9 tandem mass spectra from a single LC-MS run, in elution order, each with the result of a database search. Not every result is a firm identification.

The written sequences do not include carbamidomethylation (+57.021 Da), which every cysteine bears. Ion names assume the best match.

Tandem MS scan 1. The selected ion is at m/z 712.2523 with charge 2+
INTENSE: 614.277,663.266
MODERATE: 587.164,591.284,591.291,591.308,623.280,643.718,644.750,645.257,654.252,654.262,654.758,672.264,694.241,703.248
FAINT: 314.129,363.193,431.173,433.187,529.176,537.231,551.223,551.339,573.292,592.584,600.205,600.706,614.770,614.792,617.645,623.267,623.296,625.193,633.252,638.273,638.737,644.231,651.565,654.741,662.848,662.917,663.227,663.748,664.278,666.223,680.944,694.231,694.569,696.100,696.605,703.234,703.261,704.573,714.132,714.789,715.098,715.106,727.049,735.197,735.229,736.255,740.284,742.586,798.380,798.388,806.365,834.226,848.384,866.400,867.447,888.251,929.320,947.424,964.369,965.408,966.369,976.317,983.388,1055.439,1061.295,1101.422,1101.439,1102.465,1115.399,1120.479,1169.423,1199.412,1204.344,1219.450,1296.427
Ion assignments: 363.193 (y3) | 431.173 (b4-H3PO4) | 551.223 (y9-H3PO4(2+)) | 573.292 (y5-H2O) | 591.291 (y5) | 600.205 (y9(2+)) | 625.193 (b10(2+)) | 643.718 (y10(2+)) | 663.266 (precursor-H3PO4(2+)) | 666.223 (b5) | 703.248 (precursor-H2O(2+)) | 735.229 (b6-H3PO4) | 740.284 (y6-H2O) | 964.369 (y8-H3PO4) | 1061.295 (b8) | 1101.422 (y9-H3PO4) | 1199.412 (y9)
Matches:
1. HSHS(ph)HS(ph)PMSTR, 99%
Mods: phosphorylation on S4 and phosphorylation on S6
Formula: C50H80N20O23P2S
Intensity explained: 37%
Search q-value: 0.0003
Protein: Transformer-2 protein homolog beta (TRA2B, P62995)
Organism: Homo sapiens

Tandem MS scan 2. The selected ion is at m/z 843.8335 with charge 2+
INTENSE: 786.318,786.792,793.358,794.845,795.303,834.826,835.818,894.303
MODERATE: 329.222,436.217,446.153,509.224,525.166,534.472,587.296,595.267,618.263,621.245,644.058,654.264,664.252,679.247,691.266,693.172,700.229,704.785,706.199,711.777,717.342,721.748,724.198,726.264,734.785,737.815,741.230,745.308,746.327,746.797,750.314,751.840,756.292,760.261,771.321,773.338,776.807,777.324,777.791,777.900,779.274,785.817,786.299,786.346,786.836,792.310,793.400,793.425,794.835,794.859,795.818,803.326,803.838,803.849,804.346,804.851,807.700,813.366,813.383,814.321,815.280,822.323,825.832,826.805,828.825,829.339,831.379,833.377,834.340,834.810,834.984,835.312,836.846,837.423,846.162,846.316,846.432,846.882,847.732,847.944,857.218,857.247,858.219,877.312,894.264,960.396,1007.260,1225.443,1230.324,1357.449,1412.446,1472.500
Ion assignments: 436.217 (y4) | 654.264 (y10(2+)) | 664.252 (YTY(ph)R internal) | 704.785 (y11(2+)) | 779.274 (b5) | 786.318 (y12(2+)) | 793.358 (y7) | 794.845 (precursor-H3PO4(2+)) | 834.826 (precursor-H2O(2+)) | 835.312 (precursor-NH3(2+)) | 894.303 (b6)
Matches:
1. DYTY(ph)RDYGHSSSR, 98%
Mods: phosphorylation on Y4
Formula: C68H96N21O28P
Intensity explained: 28%

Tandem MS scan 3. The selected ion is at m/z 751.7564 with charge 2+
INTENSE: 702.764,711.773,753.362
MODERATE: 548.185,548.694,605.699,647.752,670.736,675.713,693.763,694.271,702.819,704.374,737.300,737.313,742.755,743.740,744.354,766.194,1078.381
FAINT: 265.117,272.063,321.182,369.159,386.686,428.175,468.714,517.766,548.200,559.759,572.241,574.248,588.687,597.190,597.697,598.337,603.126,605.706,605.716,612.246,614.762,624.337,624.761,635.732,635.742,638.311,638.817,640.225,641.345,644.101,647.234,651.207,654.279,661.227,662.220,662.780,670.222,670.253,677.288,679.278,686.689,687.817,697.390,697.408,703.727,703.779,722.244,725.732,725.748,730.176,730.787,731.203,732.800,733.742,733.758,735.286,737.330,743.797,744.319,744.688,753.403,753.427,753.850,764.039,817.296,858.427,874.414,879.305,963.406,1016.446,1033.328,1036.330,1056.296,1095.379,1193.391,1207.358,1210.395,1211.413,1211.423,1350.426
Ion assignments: 265.117 (a2) | 369.159 (y4(2+)) | 548.185 (y6(2+)) | 574.248 (y3) | 597.190 (y7-NH3(2+)) | 597.697 (y7-NH3(2+) 13C) | 605.699 (y7(2+)) | 670.222 (y8(2+)) | 702.764 (precursor-H3PO4(2+)) | 737.313 (y4) | 742.755 (precursor-H2O(2+)) | 766.194 (b5) | 1210.395 (y7)
Matches:
1. YEDY(ph)DYRY(ph)R, 75%
2. YEDY(ph)DY(ph)RYR, 25%
Localization is not certain.
Protein: Transformer-2 protein homolog alpha (TRA2A, Q13595)
Organism: Homo sapiens

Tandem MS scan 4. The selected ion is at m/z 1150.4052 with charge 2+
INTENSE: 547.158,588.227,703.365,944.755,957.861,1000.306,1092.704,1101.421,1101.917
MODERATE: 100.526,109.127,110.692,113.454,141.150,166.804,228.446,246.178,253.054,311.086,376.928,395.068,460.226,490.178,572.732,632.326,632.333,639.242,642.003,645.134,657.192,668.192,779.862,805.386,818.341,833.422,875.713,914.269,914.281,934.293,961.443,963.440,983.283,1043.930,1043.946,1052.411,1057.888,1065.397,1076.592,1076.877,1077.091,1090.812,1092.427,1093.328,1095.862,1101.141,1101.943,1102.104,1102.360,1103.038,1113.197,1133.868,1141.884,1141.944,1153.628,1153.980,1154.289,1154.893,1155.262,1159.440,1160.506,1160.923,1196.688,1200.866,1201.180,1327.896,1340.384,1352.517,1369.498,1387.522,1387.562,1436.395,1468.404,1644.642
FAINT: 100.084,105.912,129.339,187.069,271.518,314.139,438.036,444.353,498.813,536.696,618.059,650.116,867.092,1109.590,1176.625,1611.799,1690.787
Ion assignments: 246.178 (y2) | 490.178 (b5) | 632.326 (y5) | 703.365 (y6) | 914.281 (b9) | 957.861 (y17-H3PO4(2+)) | 961.443 (y8) | 983.283 (b10-H3PO4) | 1101.421 (precursor-H3PO4(2+)) | 1101.917 (precursor-H3PO4(2+) 13C) | 1141.884 (precursor-NH3(2+)) | 1369.498 (y11-NH3) | 1468.404 (b13)
Matches:
1. AESSDS(ph)GAES(ph)EEEEAQEEVK, 70%
2. AESS(ph)DSGAES(ph)EEEEAQEEVK, 10%
3. other, 20%
Localization is not certain.
Protein: Acyl-CoA-binding domain-containing protein 5 (ACBD5, Q5T8D3)
Organism: Homo sapiens

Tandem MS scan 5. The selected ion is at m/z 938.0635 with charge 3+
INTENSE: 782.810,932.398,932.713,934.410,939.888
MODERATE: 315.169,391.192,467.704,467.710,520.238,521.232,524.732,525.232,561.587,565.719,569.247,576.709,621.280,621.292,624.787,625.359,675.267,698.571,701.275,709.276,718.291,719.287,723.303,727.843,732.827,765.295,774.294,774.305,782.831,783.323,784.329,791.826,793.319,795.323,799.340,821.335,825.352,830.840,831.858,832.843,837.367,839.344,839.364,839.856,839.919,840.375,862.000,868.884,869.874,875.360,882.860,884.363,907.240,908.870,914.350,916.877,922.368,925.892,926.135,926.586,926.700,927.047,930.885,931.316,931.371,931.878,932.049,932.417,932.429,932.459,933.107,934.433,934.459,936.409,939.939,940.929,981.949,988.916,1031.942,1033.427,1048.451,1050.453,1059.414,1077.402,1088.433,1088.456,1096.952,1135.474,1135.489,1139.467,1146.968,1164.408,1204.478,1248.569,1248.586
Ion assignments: 315.169 (LSN internal) | 391.192 (y3) | 467.710 (y8(2+)) | 520.238 (y4) | 524.732 (y9(2+)) | 621.280 (y5) | 624.787 (y11(2+)) | 709.276 (b13-H2O(2+)) | 718.291 (b13(2+)) | 732.827 (y13(2+)) | 774.294 (b14-NH3(2+)) | 782.810 (b14(2+)) | 830.840 (b15-NH3(2+)) | 831.858 (y15-NH3(2+)) | 837.367 (y7) | 839.344 (b15(2+)) | 840.375 (y15(2+)) | 868.884 (y16(2+)) | 882.860 (b16(2+)) | 930.885 (b17-H2O(2+)) | 931.371 (b17-NH3(2+)) | 932.049 (precursor-H2O(3+)) | 932.398 (precursor-NH3(3+)) | 934.410 (y8) | 939.888 (b17(2+)) | 1031.942 (b19(2+)) | 1048.451 (y9) | 1059.414 (b9-NH3) | 1135.489 (y10) | 1146.968 (b21(2+)) | 1248.569 (y11)
Matches:
1. RGPNYTSGY(ph)GTNSELSNPSETESER, 50%
2. RGPNY(ph)TSGYGTNSELSNPSETESER, 45%
Localization is not certain.
Protein: RNA-binding protein FXR1 (FXR1, P51114)
Organism: Homo sapiens

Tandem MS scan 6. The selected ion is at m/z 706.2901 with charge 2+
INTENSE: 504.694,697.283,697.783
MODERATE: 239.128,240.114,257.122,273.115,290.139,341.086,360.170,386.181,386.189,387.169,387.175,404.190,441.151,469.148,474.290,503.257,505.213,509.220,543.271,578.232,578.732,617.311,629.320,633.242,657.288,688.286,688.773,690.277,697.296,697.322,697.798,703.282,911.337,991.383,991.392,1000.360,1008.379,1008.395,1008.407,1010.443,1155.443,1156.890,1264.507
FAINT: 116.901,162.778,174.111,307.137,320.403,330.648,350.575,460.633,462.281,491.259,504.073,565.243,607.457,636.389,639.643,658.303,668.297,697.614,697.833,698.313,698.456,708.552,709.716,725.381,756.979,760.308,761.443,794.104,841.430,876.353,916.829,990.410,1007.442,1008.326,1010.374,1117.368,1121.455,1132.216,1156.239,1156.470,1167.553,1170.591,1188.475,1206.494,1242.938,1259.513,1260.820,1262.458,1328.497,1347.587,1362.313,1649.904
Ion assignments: 257.122 (b2) | 273.115 (y2-NH3) | 341.086 (PY(ph) internal) | 386.181 (b3-H2O) | 387.169 (b3-NH3) | 404.190 (b3) | 469.148 (PY(ph)GA internal) | 504.694 (y8(2+)) | 578.232 (y9(2+)) | 578.732 (y9(2+) 13C) | 633.242 (y10-H2O(2+)) | 657.288 (precursor-H3PO4(2+)) | 668.297 (y6) | 697.283 (precursor-H2O(2+)) | 697.783 (precursor-NH3(2+)) | 911.337 (y7) | 1008.379 (y8) | 1155.443 (y9)
Matches:
1. QQFPY(ph)GASYDR, 90%
Mods: phosphorylation on Y5
Formula: C60H83N16O22P
Intensity explained: 49%
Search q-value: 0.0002
Protein: AT-rich interactive domain-containing protein 1B (ARID1B, Q8NFD5)
Organism: Homo sapiens

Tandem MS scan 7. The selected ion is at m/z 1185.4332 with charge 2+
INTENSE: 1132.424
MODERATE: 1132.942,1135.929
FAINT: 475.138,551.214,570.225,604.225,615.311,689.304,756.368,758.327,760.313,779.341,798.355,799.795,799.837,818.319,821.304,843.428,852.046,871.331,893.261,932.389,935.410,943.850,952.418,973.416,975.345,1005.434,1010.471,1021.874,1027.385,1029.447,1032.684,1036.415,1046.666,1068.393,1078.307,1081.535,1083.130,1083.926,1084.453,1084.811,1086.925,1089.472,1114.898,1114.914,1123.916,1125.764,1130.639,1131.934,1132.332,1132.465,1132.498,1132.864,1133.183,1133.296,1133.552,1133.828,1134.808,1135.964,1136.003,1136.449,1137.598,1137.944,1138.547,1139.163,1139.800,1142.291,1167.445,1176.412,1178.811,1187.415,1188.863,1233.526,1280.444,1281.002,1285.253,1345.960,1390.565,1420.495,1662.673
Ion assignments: 758.327 (b6) | 932.389 (b8) | 1021.874 (y17-H3PO4(2+)) | 1029.447 (b9) | 1136.449 (precursor-H3PO4(2+)) | 1176.412 (precursor-H2O(2+))
Matches:
1. TQSFYMSSPGPSEY(ph)CPS(ph)ER, 20%
2. TQSFYMSSPGPS(ph)EY(ph)CPSER, 10%
3. TQSFYMSS(ph)PGPSEYCPS(ph)ER, 5%
4. TQSFYMSSPGPS(ph)EYCPS(ph)ER, 5%
5. other, 60%
Localization is not certain.

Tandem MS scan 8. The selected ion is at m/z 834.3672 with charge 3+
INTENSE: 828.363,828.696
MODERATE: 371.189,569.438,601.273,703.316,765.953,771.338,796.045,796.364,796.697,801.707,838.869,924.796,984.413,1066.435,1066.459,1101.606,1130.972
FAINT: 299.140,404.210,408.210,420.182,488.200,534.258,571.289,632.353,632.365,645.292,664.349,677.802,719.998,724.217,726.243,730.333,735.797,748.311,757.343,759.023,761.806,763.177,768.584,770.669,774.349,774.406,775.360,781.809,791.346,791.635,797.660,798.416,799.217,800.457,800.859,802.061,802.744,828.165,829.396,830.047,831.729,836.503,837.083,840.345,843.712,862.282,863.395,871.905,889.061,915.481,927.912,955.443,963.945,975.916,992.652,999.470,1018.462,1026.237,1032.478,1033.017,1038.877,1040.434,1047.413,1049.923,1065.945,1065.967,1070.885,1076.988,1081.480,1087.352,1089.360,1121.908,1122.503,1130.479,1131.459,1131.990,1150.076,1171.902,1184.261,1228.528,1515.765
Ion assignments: 371.189 (b3) | 408.210 (y4) | 488.200 (EDDK internal) | 534.258 (b4) | 571.289 (y10-H3PO4(2+)) | 645.292 (b5-NH3) | 703.316 (y6) | 801.707 (precursor-H3PO4(3+)) | 828.363 (precursor-H2O(3+)) | 828.696 (precursor-NH3(3+)) | 955.443 (b15-NH3(2+)) | 963.945 (b15(2+)) | 975.916 (y16-NH3(2+)) | 984.413 (y16(2+)) | 1065.945 (y17(2+)) | 1081.480 (y18-H3PO4(2+)) | 1130.479 (y18(2+)) | 1130.972 (y18(2+) 13C)
Matches:
1. QLEYQQLEDDKLS(ph)QKS(ph)SSSK, 50%
2. QLEYQQLEDDKLS(ph)QKSSSS(ph)K, 10%
3. QLEYQQLEDDKLS(ph)QKSS(ph)SSK, 10%
4. QLEYQQLEDDKLS(ph)QKSSS(ph)SK, 10%
5. other, 20%
Localization is not certain.

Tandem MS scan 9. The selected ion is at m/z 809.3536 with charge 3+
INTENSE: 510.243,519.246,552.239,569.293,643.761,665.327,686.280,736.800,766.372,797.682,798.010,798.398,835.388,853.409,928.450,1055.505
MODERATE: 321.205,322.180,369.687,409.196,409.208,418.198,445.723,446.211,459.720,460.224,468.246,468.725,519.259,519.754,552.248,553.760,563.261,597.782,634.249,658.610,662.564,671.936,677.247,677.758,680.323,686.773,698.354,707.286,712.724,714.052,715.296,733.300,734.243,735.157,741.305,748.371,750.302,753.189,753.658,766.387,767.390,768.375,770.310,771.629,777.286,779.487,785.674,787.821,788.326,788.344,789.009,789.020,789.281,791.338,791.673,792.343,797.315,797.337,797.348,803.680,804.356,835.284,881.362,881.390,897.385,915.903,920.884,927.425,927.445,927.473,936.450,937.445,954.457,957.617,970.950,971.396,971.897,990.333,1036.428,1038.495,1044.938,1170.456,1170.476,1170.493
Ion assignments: 418.198 (b8-H2O(2+)) | 468.246 (y4) | 468.725 (b9-H2O(2+)) | 519.246 (b10-H2O(2+)) | 552.239 (b5) | 569.293 (y5) | 634.249 (y10-NH3(2+)) | 665.327 (b6) | 677.758 (y11-NH3(2+)) | 680.323 (y6-NH3) | 686.280 (y11(2+)) | 736.800 (y12(2+)) | 741.305 (b13-H2O(2+)) | 748.371 (b7-H2O) | 750.302 (b13(2+)) | 766.372 (b7) | 798.398 (y7) | 803.680 (precursor-NH3(3+)) | 835.388 (b8-H2O) | 853.409 (b8) | 881.362 (y15(2+)) | 927.445 (y8) | 936.450 (b9-H2O) | 954.457 (b9) | 971.396 (b17-NH3(2+)) | 971.897 (b17-NH3(2+) 13C) | 1044.938 (b18-NH3(2+)) | 1055.505 (b10) | 1170.476 (y9)
Matches:
1. HGDEIITSTTSNY(ph)ETQTFSSK, 98%
Mods: phosphorylation on Y13
Formula: C99H153N26O43P
Intensity explained: 44%
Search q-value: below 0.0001
Protein: Pre-mRNA-processing-splicing factor 8 (PRPF8, Q6P2Q9)
Organism: Homo sapiens

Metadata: Source organism: Homo sapiens. Recorded for this sample: strain: HEK293T; material: cell lysate; extract: TiO2 phosphopeptide enrichment. Digest: trypsin.